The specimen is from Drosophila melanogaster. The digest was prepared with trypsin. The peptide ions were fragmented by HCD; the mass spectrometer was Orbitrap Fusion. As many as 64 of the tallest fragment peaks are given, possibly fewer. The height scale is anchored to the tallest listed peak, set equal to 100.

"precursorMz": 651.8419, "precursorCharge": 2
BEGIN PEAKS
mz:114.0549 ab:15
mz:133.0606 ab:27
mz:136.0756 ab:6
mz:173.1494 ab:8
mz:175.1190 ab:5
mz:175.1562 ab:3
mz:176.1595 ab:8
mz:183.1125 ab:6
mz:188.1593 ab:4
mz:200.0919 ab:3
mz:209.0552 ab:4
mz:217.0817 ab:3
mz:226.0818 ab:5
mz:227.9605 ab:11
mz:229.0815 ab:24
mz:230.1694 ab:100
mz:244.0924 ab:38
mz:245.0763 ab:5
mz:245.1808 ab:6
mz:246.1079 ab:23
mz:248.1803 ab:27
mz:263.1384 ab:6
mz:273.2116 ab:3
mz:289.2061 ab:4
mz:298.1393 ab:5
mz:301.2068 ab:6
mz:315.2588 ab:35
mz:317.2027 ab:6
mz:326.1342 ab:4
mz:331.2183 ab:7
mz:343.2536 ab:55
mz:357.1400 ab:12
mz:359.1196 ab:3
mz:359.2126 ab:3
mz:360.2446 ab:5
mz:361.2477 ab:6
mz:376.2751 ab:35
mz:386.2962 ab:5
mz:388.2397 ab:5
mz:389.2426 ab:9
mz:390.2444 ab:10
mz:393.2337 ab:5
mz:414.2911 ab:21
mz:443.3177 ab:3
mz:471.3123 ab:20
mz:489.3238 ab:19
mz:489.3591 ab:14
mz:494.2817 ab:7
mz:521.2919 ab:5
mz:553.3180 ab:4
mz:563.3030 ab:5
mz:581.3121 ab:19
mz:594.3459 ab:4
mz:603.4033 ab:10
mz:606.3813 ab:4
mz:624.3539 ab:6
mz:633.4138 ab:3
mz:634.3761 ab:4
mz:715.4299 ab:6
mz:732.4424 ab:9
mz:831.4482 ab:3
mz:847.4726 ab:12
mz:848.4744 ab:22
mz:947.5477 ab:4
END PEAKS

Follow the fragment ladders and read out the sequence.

The precursor's neutral mass is 1301.669 Da, given m/z 651.8419 and charge 2+.

The y ions, taken from the C-terminus, build up from water plus a proton (19.018):
y1 376.2751: +357.2573 = K(+229.16)
y2 489.3591: +113.0840 = L/I
y3 603.4033: +114.0442 = N
y4 732.4424: +129.0391 = E
y5 847.4726: +115.0302 = D
Last y ion to whole peptide (MH+): 455.20 = an unread stretch

Reading the b ions from the N-terminus, with a proton (1.007) as the start:
b1 114.0549: +113.0476 = A with the terminal +42.01
b2 229.0815: +115.0266 = D
b3 357.1400: +128.0585 = Q

From b 357.1400, y 847.4726 and the neutral mass: 99.07 = V

This spectrum was matched to [Acetyl]-ADQVDENLK[TMT6plex], which has a computed mass of 1301.667 Da. Telling L from I takes more than these masses.

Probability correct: 99%
Marked peaks: 376.28 = y1 | 489.36 = y2 | 603.40 = y3 | 732.44 = y4 | 847.47 = y5 | 114.05 = b1 | 229.08 = b2 | 357.14 = b3 | 230.17 = cleaved tag